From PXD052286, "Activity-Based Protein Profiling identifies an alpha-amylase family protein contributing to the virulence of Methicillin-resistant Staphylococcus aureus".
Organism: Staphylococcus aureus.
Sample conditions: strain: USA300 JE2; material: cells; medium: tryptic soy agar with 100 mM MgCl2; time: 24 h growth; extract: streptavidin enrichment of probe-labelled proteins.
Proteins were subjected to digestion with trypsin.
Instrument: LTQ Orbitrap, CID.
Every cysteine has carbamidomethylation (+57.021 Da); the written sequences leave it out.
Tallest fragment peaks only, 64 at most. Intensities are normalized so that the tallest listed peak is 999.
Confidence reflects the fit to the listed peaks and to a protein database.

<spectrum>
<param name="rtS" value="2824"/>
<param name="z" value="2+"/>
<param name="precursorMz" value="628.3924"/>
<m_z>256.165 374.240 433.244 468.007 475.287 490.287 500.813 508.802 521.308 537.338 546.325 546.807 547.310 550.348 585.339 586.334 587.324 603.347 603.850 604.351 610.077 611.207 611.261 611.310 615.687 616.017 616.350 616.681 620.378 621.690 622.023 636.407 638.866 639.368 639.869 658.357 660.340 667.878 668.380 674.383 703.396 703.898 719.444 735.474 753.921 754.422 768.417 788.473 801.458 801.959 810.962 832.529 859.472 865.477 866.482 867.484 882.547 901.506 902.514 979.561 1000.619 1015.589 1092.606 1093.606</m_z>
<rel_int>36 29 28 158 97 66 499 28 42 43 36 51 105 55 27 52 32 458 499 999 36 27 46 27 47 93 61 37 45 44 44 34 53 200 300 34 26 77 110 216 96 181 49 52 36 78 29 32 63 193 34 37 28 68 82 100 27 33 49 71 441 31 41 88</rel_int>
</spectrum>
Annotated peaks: 374.240 [y3+ +LNK]; 521.308 [y4+ +F]; 620.378 [y5+ +V]; 719.444 [y6+ +V]; 832.529 [y7+ +L]; 1000.619 [y9+ +PA]; 500.813 [y9++]; 550.348 [y10++ +V]; 256.165 [b3+ +VGV]; 537.338 [b6+ +PAL]; 636.407 [b7+ +V]; 735.474 [b8+ +V]; 882.547 [b9+ +F]; 603.347 [y5-NH3+]
Hits:
1. VGVPALVVFLNK (confidence 0.99)
Formula: C61H102N14O14; Bond coverage: 7 of 11; Source protein: Elongation factor Tu (tuf, P64028); Protein positions: 126-137; Taxon: Staphylococcus aureus; Neutral mass: 1254.770 Da